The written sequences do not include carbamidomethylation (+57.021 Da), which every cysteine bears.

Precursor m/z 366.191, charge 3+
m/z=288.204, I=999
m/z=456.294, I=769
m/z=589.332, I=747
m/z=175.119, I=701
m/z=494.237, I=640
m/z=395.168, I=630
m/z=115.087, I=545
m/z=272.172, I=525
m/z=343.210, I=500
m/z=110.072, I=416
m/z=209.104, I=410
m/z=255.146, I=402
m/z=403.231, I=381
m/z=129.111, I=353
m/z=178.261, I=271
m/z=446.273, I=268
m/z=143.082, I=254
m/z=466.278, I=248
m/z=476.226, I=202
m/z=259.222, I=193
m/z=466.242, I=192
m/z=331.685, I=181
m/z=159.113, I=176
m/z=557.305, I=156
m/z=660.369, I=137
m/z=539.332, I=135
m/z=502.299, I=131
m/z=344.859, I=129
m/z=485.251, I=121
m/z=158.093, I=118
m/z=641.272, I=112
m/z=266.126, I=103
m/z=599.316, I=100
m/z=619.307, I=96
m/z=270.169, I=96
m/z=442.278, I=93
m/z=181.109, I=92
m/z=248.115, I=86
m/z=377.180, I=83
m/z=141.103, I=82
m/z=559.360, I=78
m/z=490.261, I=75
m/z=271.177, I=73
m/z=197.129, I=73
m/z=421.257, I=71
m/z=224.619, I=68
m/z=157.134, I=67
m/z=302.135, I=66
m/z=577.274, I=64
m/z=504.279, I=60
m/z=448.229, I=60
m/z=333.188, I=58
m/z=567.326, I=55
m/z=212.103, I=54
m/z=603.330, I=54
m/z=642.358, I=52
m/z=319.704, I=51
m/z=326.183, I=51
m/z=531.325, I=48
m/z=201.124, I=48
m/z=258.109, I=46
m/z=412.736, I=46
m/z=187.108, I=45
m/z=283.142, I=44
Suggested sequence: HAGEVM[Oxidation]LAPR [confident, 99%]
Modifications: oxidation on M6 | Calculated mass: 1095.5495 Da | Share of listed intensity explained: 48% | Backbone bonds with an ion: 8 of 9 | Protein match: DNA-directed RNA polymerase subunit beta (rpoB, Q2K9M4) | Residues: 648-657 | Organism: Rhizobium etli | Neutral mass: 1095.551 Da | Stretches of unproven order: H1-A2
Ion assignments:
- immonium H, 110.072
- y1-NH3, 158.093
- y1, 175.119
- a2, 181.109
- b2, 209.104
- b3-H2O, 248.115
- y2-NH3, 255.146
- internal AGE, 258.109
- b3, 266.126
- y2, 272.172
- y3-NH3, 326.183
- y3, 343.210
- p-CH4SO^3, 344.859
- b4, 395.168
- y4, 456.294
- a5, 466.242
- b5-H2O, 476.226
- b5, 494.237
- y5-CH4SO, 539.332
- b6-CH4SO, 577.274
- y5, 603.330
- b6, 641.272

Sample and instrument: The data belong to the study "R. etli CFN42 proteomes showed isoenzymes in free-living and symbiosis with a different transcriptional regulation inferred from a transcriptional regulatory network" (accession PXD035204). Species sampled: Rhizobium etli CFN 42. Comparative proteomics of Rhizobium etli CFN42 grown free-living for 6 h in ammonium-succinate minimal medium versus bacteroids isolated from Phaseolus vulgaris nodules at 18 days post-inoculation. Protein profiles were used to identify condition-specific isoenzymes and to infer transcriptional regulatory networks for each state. Conditions of this sample: strain: CFN42; material: free-living cells; setting: free-living culture; time: 6 h growth; medium: minimal medium with ammonium chloride and succinate. Digestion of the proteins employed trypsin. Recorded with HCD fragmentation (instrument: LTQ).